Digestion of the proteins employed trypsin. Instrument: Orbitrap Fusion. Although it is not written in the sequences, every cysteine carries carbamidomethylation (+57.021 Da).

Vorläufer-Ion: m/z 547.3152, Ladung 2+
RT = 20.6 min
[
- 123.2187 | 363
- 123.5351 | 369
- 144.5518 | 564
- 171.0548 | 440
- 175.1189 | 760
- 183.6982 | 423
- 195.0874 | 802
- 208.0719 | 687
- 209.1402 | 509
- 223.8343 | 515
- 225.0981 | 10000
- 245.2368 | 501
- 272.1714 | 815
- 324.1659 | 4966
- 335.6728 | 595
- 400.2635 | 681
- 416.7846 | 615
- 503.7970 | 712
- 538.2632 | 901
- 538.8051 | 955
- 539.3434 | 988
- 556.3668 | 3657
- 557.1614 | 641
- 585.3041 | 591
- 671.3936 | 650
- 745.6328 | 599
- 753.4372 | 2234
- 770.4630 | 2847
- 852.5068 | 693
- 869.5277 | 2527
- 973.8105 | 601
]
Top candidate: SHVVDKRPR
Confidence in the match: 0.99
Other possibilities: -
Molecular formula: C46H80N18O13; Monoisotopic mass: 1092.6152 Da; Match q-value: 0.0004; Order not shown by the fragments: K6-R7
Fragment matches: 175.1189 y1 | 225.0981 b2 | 272.1714 y2 | 324.1659 b3 | 503.7970 y8++ | 538.2632 b5 | 538.8051 parent-NH3++ | 539.3434 y4-NH3 | 556.3668 y4 | 671.3936 y5 | 753.4372 y6-NH3 | 770.4630 y6 | 852.5068 y7-NH3 | 869.5277 y7